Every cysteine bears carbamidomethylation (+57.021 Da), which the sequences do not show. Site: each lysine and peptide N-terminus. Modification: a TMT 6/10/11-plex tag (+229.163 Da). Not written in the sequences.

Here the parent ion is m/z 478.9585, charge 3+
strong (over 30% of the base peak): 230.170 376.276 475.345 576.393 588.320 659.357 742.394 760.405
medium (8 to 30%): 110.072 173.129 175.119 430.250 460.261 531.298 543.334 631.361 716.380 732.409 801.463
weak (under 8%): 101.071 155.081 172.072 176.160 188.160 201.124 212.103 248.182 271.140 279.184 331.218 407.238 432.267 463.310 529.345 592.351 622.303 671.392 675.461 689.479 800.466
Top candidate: TEAGATVTVK (99%)
Mods: only the fixed ones
Chemical formula: C57[13C]8H113N13[15N]2O20
Calculated mass: 1433.8495 Da
Error: +2.9 ppm
Intensity explained: 76%
Cleavages seen: 9 of 9
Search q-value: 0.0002
Precursor neutral mass: 1433.854 Da
Interpreted peaks: [(376.276, "y1"), (475.345, "y2"), (576.393, "y3"), (675.461, "y4"), (331.218, "b1"), (460.261, "b2"), (531.298, "b3"), (588.320, "b4"), (659.357, "b5"), (760.405, "b6"), (742.394, "b6-H2O"), (432.267, "a2"), (631.361, "a5"), (732.409, "a6"), (173.129, "int. TV-CO"), (201.124, "int. TV"), (230.170, "intact tag")]

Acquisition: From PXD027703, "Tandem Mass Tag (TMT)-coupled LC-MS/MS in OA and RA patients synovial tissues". Material from Homo sapiens was analysed. Sample conditions: run type: fraction series; material: synovial tissue; mixed groups: rheumatoid arthritis pools and osteoarthritis pools; extract: high pH reversed-phase peptide fraction. Peptides were generated by digestion with trypsin. Recorded with HCD fragmentation (instrument: Q Exactive).